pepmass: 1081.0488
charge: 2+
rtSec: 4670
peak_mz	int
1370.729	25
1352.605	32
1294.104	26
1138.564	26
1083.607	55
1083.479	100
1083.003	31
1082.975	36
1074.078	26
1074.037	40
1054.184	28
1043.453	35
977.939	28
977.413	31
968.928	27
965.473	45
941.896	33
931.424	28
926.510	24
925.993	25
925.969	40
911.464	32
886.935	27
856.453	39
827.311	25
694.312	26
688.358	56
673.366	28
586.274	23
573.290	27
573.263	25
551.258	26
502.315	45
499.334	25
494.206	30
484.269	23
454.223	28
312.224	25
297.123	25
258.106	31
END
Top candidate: TLEQTVQQLMDEKDLVDR
Assignment confidence: 60%
Next best: something else 40%
Observed mass: 2160.083 Da
Assignments: 965.473 y16-17^2, 856.453 y7-18, 911.464 b8-17, 454.223 b4-18, 573.290 b5, 886.935 b15^2

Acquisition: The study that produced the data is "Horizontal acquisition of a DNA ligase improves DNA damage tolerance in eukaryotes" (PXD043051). The sample originates from Adineta vaga. Sample details: material: whole animal soluble protein extract. The digestion used trypsin. The mass spectrometer was timsTOF Pro.